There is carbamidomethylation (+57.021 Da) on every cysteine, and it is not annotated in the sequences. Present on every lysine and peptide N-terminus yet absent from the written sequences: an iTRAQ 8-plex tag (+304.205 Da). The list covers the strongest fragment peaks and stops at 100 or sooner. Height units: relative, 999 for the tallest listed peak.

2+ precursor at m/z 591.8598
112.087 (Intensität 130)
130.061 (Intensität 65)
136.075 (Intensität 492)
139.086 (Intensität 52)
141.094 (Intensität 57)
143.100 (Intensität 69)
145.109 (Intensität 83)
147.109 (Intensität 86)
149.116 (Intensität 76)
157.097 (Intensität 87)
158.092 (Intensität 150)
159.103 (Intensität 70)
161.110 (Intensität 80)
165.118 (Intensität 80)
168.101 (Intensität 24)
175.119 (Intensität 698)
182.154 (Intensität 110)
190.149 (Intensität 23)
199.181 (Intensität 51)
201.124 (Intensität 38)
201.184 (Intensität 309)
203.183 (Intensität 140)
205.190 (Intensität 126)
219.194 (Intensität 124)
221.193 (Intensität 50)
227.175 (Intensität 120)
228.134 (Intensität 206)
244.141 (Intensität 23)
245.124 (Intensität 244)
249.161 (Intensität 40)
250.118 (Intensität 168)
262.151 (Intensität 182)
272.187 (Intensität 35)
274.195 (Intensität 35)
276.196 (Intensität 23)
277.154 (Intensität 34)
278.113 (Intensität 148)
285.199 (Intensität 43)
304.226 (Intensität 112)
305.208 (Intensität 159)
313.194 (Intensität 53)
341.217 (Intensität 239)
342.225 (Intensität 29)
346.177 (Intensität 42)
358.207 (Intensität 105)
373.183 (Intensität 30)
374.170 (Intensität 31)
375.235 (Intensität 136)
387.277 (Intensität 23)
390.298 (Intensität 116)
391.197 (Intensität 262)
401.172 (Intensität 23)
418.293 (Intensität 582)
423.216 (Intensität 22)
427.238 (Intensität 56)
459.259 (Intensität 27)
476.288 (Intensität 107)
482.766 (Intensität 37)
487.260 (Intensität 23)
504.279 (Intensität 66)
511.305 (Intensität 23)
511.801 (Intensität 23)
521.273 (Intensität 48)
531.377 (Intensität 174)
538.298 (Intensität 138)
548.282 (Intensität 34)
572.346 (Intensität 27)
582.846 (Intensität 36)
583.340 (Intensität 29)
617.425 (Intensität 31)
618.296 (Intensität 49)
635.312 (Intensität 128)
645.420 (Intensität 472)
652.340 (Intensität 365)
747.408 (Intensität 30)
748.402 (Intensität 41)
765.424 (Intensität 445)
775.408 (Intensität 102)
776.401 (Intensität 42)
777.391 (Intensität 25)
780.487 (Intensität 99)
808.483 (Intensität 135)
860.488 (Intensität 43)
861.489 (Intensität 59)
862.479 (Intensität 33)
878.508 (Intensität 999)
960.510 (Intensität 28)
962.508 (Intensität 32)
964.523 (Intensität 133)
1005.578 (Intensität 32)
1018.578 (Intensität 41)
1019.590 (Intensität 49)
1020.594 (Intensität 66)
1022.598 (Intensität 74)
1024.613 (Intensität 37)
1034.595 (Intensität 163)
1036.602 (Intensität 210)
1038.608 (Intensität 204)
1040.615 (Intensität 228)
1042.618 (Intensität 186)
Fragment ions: 112.087: imm R-NH3, 136.075: imm Y, 158.092: y1-NH3, 175.119: y1, 201.124: internal-LS, 228.134: internal-LN, 244.141: y2-H2O, 245.124: y2-NH3, 249.161: internal-YL-CO, 250.118: internal-NY-CO, 262.151: y2, 277.154: internal-YL, 278.113: internal-NY, 358.207: y3-NH3, 375.235: y3, 390.298: a1, 391.197: internal-LNY, 418.293: b1, 504.279: internal-LNYL, 521.273: y4-NH3, 531.377: b2, 538.298: y4, 583.340: p-NH3²⁺, 617.425: a3, 635.312: y5-NH3, 645.420: b3, 652.340: y5, 747.408: y6-H2O, 748.402: y6-NH3, 765.424: y6, 780.487: a4, 808.483: b4
Possible peptides:
1) LLNYLSR: toss-up
2) LINYISR: toss-up
Precursor neutral mass: 1181.705 Da

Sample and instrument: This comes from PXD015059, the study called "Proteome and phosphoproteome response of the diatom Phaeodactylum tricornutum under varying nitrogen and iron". The analysed material came from Phaeodactylum tricornutum. Conditions of this sample: material: cells. The peptides come from proteins digested with trypsin. Acquisition was done on LTQ Orbitrap Velos.